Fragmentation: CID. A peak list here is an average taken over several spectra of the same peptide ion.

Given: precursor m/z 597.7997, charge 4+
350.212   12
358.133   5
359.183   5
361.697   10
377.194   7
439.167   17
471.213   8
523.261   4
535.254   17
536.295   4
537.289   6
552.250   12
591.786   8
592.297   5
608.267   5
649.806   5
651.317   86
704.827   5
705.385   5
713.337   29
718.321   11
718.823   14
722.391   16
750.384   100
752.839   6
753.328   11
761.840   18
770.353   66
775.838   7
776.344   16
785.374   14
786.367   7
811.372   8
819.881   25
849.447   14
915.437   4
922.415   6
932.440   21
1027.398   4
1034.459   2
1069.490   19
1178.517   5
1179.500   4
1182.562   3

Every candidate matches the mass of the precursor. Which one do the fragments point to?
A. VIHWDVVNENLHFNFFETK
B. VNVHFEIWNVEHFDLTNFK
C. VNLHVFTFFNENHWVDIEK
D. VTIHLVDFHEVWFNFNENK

Answer A: VIHWDVVNENLHFNFFETK.

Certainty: 0.99
Peak identities: b3 at 350.212 | int NEN at 358.133 | y3-H2O at 359.183 | y3 at 377.194 | int HWD at 439.167 | int NENL at 471.213 | y8^2 at 535.254 | b4 at 536.295 | int IHWD at 552.250 | y9^2 at 591.786 | y9^2 iso1 at 592.297 | b5 at 651.317 | y11-NH3^2 at 704.827 | y11^2 at 713.337 | a6 at 722.391 | b6 at 750.384 | y12-NH3^2 at 761.840 | y12^2 at 770.353 | y6 at 785.374 | y6 iso1 at 786.367 | y13-NH3^2 at 811.372 | y13^2 at 819.881 | b7 at 849.447 | y7 at 932.440 | y8 at 1069.490 | y9 at 1182.562